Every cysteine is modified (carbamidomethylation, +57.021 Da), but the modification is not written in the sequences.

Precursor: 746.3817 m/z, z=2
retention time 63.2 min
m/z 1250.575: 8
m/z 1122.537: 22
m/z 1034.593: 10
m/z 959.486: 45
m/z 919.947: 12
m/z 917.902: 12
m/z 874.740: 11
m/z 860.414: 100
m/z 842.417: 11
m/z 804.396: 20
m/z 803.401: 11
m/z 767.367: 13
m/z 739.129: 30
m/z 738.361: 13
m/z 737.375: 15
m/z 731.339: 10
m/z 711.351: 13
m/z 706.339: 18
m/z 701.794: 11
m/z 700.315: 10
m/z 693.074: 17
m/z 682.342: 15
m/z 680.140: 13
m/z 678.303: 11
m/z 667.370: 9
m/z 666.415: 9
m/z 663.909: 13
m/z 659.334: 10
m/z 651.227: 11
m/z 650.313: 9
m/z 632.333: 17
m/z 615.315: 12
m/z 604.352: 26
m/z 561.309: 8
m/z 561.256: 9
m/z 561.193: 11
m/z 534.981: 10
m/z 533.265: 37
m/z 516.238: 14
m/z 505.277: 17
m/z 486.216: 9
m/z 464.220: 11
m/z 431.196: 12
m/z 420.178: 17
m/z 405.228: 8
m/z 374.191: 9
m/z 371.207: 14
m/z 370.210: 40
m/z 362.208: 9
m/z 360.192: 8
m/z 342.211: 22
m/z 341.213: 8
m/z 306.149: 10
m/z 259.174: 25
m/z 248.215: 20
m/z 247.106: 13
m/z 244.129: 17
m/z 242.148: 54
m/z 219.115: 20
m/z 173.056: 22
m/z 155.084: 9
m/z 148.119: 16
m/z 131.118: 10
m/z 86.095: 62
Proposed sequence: AGLQYVGPELDAMK
Conf.: 99%
Mods: none
Formula: C66H106N16O21S
Calculated monoisotopic mass: 1490.7439 Da
Share of listed intensity explained: 49%
Cleavages seen: 8 of 13
Neutral mass: 1490.749 Da
What each peak is: 464.220 = y4 | 706.339 = y6 | 803.401 = y7 | 860.414 = y8 | 959.486 = y9 | 1122.537 = y10 | 1250.575 = y11 | 682.342 = y12(2+) | 242.148 = b3 | 370.210 = b4 | 533.265 = b5 | 632.333 = b6 | 842.417 = y8-H2O | 516.238 = b5-NH3 | 615.315 = b6-NH3 | 342.211 = a4 | 505.277 = a5 | 737.375 = parent-H2O(2+) | 431.196 = int LDAM | 86.095 = imm. L/I

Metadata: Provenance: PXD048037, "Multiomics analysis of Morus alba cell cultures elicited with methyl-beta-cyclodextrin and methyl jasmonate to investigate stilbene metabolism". The biological material was derived from Morus alba. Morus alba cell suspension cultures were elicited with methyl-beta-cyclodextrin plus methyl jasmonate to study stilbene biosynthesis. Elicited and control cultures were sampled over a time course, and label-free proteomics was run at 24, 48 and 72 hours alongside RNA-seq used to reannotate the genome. The sample: material: suspension culture cells; extract: total protein, phenol extraction, tryptic digest; treatment: control (unelicited); time: 24 h. The digestion used trypsin. Fragmentation by CID; spectra measured on 6550 iFunnel Q-TOF LC/MS.